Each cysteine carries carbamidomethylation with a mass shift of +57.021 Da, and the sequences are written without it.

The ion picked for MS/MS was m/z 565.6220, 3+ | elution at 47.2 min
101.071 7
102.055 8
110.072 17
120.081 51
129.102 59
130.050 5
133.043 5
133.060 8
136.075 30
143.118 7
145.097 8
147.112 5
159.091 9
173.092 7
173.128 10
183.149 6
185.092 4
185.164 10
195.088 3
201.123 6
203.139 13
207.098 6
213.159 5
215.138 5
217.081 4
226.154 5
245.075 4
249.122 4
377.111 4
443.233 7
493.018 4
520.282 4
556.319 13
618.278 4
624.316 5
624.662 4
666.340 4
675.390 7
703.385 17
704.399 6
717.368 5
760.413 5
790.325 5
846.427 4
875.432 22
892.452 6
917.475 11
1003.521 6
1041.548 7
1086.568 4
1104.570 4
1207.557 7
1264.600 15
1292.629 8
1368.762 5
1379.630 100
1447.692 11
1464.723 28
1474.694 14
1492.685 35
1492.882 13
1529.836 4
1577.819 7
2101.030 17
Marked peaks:
y2+ 203.14
b2+ 173.09
b4+ 443.23
b5+ 556.32
b6+ 703.39
b7+ 760.41
b8+ 875.43
b9+ 1003.52
b10+ 1104.57
b11+ 1264.60
b12+ 1379.63
b10-H2O+ 1086.57
b13-H2O+ 1474.69
a2+ 145.10
a6+ 675.39
int(TCD) 377.11
immonium F 120.08
immonium C(cam) 133.04
Putative IDs: {"TANRLFGDKTCDLLA": "99%"}
Mass error: -0.9 ppm
Bonds covered: 11 of 14
Neutral mass: 1693.844 Da
Residues the ladder does not order: T1-A2, N3-R4, L14-A15

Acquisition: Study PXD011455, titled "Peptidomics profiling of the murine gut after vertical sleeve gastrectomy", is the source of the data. Origin (species): Mus musculus. Conditions of this sample: extract: 80% acetonitrile supernatant, HLB solid phase extraction, reduced and alkylated peptides. Measurement was carried out with no protease digestion. What were the spectra measured on? Q Exactive.